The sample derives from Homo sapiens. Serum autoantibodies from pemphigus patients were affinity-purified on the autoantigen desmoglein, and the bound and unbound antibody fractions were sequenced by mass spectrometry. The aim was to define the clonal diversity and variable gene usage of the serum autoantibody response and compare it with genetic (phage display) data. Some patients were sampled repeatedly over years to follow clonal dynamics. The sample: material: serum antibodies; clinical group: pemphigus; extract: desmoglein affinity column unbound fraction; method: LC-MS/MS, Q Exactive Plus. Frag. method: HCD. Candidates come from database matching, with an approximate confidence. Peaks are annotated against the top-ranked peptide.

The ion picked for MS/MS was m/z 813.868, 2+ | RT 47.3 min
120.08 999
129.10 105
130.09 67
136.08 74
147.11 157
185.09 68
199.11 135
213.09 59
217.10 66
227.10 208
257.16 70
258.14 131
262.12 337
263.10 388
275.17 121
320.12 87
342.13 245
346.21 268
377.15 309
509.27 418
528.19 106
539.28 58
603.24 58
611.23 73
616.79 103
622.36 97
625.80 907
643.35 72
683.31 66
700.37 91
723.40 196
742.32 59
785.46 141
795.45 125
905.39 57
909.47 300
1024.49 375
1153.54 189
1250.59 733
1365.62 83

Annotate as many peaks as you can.
- 147.11: y1 +K
- 275.17: y2 +Q
- 346.21: y3 +A
- 509.27: y4 +Y
- 622.36: y5 +I
- 723.40: y6 +T
- 909.47: y8 +GE
- 1024.49: y9 +D
- 1153.54: y10 +E
- 1250.59: y11 +P
- 625.80: y11(2+)
- 1365.62: y12 +D
- 683.31: y12(2+)
- 262.12: b3 +GGF
- 377.15: b4 +D
- 603.24: b6 +PE
- 129.10: y1-H2O
- 130.09: y1-NH3
- 257.16: y2-H2O
- 258.14: y2-NH3
- 616.79: y11-H2O(2+)
- 185.09: DP-CO internal
- 199.11: PE-CO internal
- 213.09: DP internal
- 227.10: PE internal
- 263.10: FD internal
- 320.12: GFD internal
- 342.13: DPE internal
- 528.19: PEDGE internal
- 120.08: immonium F
- 136.08: immonium Y

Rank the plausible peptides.
GGFDPEDGETIYAQK (99%)

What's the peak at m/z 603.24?
m/z 603.24 is labelled b6, which refers to the first 6 residues (GGFDPE), charge 1+.

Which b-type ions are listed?
b3, b4 and b6.

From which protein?
Immunoglobulin heavy variable 1-24 (IGHV1-24, A0A0C4DH33), residues 68 to 82.

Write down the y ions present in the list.
y1, y2, y3, y4, y5, y6, y8, y9, y10, y11 and y12.